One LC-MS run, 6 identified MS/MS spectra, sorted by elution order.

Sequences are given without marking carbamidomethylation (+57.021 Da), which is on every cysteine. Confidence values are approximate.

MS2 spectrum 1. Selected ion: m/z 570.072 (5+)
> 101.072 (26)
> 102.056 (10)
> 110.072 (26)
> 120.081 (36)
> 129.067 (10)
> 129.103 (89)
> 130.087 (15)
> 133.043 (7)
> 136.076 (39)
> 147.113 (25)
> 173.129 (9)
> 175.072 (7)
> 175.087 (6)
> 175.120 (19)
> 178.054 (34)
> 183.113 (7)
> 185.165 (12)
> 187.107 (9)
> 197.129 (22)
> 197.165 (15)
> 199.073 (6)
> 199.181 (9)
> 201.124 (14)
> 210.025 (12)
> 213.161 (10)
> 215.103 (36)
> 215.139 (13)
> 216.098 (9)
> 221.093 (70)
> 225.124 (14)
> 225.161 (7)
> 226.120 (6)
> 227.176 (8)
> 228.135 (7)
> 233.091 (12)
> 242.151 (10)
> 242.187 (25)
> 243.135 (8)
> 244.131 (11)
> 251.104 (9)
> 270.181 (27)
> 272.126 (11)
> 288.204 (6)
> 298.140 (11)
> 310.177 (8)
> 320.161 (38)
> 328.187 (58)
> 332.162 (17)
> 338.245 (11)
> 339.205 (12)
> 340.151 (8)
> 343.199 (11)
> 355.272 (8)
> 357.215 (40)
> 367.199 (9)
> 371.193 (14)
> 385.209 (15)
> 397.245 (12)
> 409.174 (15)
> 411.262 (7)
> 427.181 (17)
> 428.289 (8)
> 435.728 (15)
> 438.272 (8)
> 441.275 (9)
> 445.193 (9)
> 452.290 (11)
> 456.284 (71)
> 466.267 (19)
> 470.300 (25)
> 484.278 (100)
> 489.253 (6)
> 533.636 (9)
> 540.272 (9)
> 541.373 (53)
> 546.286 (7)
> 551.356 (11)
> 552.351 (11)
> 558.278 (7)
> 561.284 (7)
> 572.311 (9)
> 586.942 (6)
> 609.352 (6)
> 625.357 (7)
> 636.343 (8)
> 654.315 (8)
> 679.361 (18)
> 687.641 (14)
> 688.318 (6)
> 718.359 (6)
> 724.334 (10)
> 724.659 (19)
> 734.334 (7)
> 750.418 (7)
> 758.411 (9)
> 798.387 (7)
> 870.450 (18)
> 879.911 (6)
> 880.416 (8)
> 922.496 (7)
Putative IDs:
1) ELDSLVQSSQYCKGENHPHFEGGVK at M+1 - fairly confident, 90%
Labelled peaks: {"y1": 147.113, "y6": 636.343, "y8": 870.450, "y8++": 435.728, "y10++": 561.284, "y12++": 654.315, "y13++": 718.359, "y15++": 879.911, "y15+++": 586.942, "y18+++": 687.641, "b2": 243.135, "b4": 445.193, "b5": 558.278, "b14++": 798.387, "y1-H2O": 129.103, "y1-NH3": 130.087, "y4-NH3": 343.199, "b2-H2O": 225.124, "b3-H2O": 340.151, "b4-H2O": 427.181, "b5-H2O": 540.272, "a1": 102.056, "a2": 215.139, "imm Q": 101.072, "imm H": 110.072, "imm F": 120.081, "imm C(cam)": 133.043, "imm Y": 136.076, "y15++ iso1": 880.416}

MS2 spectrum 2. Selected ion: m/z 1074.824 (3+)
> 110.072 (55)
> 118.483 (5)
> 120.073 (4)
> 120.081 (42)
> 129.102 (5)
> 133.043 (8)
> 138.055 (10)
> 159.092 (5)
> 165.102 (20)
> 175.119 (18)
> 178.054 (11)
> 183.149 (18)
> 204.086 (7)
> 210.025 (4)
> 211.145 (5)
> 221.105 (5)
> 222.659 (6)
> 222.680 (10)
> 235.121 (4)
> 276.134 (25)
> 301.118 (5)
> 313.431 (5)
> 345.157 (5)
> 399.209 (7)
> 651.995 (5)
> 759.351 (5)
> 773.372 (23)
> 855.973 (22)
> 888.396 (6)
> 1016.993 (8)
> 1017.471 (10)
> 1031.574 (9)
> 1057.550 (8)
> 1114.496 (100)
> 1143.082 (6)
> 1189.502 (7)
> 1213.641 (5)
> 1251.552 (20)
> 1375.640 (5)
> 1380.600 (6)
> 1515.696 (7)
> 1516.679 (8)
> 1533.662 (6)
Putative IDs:
1) FQCEGSETHLALCPIVQHPEDTCIHSR at M+1 - fairly confident, 85%
2) FQCEGSETHLALCPIVQ(deam)HPEDTCIHSR - doubtful, 5%
Labelled peaks, taking the likeliest candidate: {"y1": 175.119, "y3": 399.209, "y6": 773.372, "y7": 888.396, "y9": 1114.496, "y10": 1251.552, "y17++": 1016.993, "b2": 276.134, "b10": 1189.502, "b13": 1533.662, "internal PI-CO": 183.149, "internal PI": 211.145, "internal HP": 235.121, "internal ALC": 345.157, "imm H": 110.072, "imm F": 120.081, "imm C(cam)": 133.043}

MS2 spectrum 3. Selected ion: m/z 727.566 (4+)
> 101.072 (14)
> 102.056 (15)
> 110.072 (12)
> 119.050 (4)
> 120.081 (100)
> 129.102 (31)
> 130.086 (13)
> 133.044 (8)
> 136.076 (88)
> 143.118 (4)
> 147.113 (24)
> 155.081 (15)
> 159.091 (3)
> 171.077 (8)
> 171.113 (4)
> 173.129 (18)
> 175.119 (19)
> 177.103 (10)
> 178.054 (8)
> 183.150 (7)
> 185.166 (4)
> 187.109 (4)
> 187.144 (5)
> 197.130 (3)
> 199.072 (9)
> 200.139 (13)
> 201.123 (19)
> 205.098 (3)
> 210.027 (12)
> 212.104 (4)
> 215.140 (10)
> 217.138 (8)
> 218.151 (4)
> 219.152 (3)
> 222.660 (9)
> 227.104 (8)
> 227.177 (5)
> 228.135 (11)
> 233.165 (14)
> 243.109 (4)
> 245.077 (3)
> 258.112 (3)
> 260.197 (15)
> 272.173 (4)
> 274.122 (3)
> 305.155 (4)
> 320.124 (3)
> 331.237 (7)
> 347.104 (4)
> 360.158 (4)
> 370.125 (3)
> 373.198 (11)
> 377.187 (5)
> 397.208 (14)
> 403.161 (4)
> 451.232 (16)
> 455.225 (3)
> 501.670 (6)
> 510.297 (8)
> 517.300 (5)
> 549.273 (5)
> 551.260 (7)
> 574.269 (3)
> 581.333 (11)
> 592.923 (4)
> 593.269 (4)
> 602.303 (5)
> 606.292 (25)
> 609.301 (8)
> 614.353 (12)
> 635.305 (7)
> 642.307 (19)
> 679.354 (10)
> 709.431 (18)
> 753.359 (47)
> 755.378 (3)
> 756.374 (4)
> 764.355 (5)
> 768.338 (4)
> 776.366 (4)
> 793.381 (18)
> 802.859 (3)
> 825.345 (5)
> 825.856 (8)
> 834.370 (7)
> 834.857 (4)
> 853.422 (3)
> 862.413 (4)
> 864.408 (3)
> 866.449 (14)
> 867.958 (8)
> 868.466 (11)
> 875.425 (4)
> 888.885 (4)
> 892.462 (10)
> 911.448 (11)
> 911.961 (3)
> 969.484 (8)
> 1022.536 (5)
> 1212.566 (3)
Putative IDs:
1) MEDSMDMDMSPLRPQNYLFGCELK - fairly confident, 90%
Labelled peaks: {"y1": 147.113, "y2": 260.197, "y4": 549.273, "y5": 606.292, "y6": 753.359, "y6++": 377.187, "y7": 866.449, "y14++": 867.958, "y1-H2O": 129.102, "y1-NH3": 130.086, "internal GCE": 347.104, "imm Q": 101.072, "imm E": 102.056, "imm F": 120.081, "imm C(cam)": 133.044, "imm Y": 136.076, "y14++ iso1": 868.466}

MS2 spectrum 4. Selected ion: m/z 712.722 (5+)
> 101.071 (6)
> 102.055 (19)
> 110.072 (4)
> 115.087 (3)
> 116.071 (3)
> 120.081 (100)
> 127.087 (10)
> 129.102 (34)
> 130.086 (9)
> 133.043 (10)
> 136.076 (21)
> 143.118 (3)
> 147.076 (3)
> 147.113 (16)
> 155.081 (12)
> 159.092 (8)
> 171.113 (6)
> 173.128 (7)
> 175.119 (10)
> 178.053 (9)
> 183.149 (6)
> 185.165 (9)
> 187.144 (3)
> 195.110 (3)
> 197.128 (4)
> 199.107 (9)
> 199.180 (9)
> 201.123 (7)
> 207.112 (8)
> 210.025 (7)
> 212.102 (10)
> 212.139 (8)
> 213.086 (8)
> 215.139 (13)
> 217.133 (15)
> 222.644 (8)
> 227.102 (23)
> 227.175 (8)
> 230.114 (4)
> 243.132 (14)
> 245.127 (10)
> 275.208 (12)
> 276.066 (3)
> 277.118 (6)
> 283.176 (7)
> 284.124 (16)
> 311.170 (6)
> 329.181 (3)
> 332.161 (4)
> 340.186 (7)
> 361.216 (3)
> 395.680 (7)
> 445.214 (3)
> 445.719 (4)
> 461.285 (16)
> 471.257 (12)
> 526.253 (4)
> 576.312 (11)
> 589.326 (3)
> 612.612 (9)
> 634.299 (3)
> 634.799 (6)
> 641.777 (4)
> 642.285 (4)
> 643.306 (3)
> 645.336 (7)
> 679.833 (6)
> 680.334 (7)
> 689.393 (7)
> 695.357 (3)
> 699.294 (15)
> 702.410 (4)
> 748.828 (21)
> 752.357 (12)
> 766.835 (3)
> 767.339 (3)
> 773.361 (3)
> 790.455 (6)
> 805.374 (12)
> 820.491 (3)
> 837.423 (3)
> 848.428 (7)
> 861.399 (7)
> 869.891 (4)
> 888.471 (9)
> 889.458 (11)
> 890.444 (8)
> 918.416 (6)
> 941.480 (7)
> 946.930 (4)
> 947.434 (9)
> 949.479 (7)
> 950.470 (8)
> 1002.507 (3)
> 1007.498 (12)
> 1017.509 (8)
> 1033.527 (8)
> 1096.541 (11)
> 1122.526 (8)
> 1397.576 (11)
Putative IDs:
1) (ac)-M(ox)KSEPDKADPFSFEGPEIVDCDGCTIDWKK - confident, 98%
Labelled peaks: {"y1": 147.113, "y2": 275.208, "y3": 461.285, "y4": 576.312, "y5": 689.393, "y6": 790.455, "y7": 950.470, "y8": 1007.498, "y9": 1122.526, "y10++": 641.777, "y11": 1397.576, "y11++": 699.294, "y12++": 748.828, "y13++": 805.374, "y14++": 869.891, "y15++": 918.416, "y15+++": 612.612, "y16++": 946.930, "y1-H2O": 129.102, "y1-NH3": 130.086, "internal ADP": 284.124, "internal PFS": 332.161, "internal PEI": 340.186, "imm E": 102.055, "imm F": 120.081, "imm C(cam)": 133.043, "imm W": 159.092, "y16++ iso1": 947.434}

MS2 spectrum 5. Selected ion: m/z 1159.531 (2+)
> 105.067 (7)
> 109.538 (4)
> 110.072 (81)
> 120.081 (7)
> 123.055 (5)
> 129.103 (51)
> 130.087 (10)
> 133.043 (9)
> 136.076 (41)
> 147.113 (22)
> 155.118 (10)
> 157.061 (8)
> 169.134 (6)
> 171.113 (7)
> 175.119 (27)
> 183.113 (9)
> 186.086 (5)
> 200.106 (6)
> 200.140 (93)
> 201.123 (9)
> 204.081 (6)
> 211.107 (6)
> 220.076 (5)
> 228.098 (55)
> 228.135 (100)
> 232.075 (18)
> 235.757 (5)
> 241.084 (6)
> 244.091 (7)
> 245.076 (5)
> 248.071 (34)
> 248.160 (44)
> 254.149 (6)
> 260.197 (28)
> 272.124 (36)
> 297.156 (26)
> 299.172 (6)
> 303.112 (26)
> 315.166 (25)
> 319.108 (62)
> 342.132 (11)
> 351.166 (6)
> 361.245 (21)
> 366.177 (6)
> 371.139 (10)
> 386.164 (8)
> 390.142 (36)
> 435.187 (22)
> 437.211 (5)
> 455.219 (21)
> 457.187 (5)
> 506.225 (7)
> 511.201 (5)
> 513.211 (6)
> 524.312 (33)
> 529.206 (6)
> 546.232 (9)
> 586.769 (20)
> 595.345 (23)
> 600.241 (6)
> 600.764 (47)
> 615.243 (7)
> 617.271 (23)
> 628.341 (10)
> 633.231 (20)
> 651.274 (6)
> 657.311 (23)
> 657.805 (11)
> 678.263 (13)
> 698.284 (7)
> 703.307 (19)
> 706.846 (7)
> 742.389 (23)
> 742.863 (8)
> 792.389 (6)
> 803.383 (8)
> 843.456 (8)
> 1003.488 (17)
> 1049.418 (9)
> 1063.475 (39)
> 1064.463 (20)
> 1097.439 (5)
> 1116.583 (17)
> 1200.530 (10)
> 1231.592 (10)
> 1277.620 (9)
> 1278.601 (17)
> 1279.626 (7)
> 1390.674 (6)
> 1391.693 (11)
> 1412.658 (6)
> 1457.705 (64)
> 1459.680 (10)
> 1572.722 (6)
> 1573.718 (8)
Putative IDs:
1) NISCAAQDPEDLCTFAYITK at M+1 - fairly confident, 90%
Labelled peaks: {"y1": 147.113, "y2": 248.160, "y3": 361.245, "y4": 524.312, "y5": 595.345, "y7": 843.456, "y8": 1003.488, "y9": 1116.583, "y10": 1231.592, "y12": 1457.705, "y13": 1572.722, "b2": 228.135, "b3": 315.166, "b5": 546.232, "b6": 617.271, "y1-H2O": 129.103, "y1-NH3": 130.087, "b2-NH3": 211.107, "b3-H2O": 297.156, "b4-H2O": 457.187, "b5-NH3": 529.206, "b6-NH3": 600.241, "a2": 200.140, "internal CAA": 303.112, "internal SCA": 319.108, "internal DPE": 342.132, "internal AAQD": 386.164, "internal SCAA": 390.142, "internal PEDLC": 615.243, "imm F": 120.081, "imm C(cam)": 133.043, "imm Y": 136.076, "y13 iso1": 1573.718}

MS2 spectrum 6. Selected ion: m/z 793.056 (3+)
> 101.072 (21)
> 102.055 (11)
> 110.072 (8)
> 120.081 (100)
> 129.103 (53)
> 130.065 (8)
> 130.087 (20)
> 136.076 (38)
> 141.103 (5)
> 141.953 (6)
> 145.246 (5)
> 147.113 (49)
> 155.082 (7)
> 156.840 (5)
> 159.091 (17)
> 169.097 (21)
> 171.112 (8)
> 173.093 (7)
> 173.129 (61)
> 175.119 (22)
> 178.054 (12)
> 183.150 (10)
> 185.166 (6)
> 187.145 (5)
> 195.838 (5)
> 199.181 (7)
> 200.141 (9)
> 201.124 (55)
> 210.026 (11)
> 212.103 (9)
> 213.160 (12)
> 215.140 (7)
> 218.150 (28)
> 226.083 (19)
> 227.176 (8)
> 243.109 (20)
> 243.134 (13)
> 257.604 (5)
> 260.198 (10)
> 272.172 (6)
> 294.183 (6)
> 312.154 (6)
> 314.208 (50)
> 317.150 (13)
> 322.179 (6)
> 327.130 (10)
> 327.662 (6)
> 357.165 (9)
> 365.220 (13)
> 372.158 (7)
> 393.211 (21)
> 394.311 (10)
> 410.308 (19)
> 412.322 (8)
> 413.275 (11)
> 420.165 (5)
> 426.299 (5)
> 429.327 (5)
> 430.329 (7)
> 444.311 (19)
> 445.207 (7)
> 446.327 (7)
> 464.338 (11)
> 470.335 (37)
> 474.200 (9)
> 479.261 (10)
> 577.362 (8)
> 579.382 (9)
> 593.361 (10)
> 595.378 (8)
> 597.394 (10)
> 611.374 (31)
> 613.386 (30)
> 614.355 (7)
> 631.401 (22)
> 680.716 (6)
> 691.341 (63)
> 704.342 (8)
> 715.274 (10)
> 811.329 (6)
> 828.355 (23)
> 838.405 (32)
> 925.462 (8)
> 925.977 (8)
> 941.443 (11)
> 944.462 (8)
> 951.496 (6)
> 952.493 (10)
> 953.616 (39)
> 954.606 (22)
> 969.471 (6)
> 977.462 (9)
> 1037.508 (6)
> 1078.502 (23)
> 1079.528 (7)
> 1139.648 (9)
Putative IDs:
1) CPVDNEILLENQLFPDNFAK at M+1 - fairly confident, 85%
Labelled peaks: {"y1": 147.113, "y2": 218.150, "y3": 365.220, "y4": 479.261, "y6": 691.341, "y7": 838.405, "y8": 951.496, "b6": 715.274, "b7": 828.355, "b8": 941.443, "y1-H2O": 129.103, "y1-NH3": 130.087, "y2-H2O": 200.141, "y2-NH3": 201.124, "b7-NH3": 811.329, "b9-NH3": 1037.508, "internal PVD": 312.154, "internal PDN": 327.130, "internal FPDN": 474.200, "imm Q": 101.072, "imm E": 102.055, "imm F": 120.081, "y8 iso1": 952.493}

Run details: The sample derives from Homo sapiens. Recorded for this sample: material: colon tissue; method: LC-MS/MS, Q Exactive HF. The protease used was trypsin. Fragmentation | HCD.